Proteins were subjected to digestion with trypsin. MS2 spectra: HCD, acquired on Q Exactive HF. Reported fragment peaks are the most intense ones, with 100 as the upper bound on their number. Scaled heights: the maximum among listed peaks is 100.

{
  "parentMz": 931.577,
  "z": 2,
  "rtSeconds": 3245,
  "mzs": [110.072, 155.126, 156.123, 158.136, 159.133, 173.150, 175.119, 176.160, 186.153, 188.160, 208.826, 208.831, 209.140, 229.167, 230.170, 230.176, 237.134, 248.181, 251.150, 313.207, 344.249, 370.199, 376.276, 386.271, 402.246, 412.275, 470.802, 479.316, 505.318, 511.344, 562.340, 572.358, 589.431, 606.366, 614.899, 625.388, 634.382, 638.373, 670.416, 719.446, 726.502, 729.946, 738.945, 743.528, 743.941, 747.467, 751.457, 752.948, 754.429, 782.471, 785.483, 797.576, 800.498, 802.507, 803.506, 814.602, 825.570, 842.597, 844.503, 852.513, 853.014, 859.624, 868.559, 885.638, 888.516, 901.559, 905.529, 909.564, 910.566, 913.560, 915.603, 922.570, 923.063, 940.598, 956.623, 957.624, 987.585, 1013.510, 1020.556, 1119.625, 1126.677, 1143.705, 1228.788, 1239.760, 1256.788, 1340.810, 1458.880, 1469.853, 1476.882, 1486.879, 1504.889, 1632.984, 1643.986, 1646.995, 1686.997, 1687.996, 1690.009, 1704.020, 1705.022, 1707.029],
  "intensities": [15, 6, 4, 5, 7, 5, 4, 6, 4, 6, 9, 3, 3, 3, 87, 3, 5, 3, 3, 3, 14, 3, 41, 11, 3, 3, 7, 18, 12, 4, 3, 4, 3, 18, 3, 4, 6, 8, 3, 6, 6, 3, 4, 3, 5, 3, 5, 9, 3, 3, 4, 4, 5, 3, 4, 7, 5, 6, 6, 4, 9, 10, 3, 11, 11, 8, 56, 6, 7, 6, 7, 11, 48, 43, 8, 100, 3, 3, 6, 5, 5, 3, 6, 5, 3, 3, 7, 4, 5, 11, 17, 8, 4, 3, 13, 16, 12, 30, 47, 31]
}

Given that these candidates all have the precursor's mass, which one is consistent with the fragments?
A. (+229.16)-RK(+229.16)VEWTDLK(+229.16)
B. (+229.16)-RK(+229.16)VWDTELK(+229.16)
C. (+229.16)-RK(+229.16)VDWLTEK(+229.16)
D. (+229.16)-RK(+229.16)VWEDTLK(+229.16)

Answer: C
How many b and y ions match? 10 for A, 13 for B, 19 for C and 10 for D.

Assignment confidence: 0.99
What each peak is:
376.276  y1
505.318  y2
606.366  y3
719.446  y4
905.529  y5
1020.556  y6
1119.625  y7
1476.882  y8
738.945  y8²⁺
386.271  b1
743.528  b2
842.597  b3
957.624  b4
479.316  b4²⁺
1143.705  b5
572.358  b5²⁺
1256.788  b6
1486.879  b8
743.941  b8²⁺
1458.880  y8-H2O
729.946  y8-H2O²⁺
726.502  b2-NH3
825.570  b3-NH3
940.598  b4-NH3
470.802  b4-NH3²⁺
1126.677  b5-NH3
1239.760  b6-NH3
1340.810  b7-NH3
670.416  b7-H2O²⁺
1469.853  b8-NH3
814.602  a3
1228.788  a6
922.570  precursor-H2O²⁺
923.063  precursor-NH3²⁺
230.170  whole tag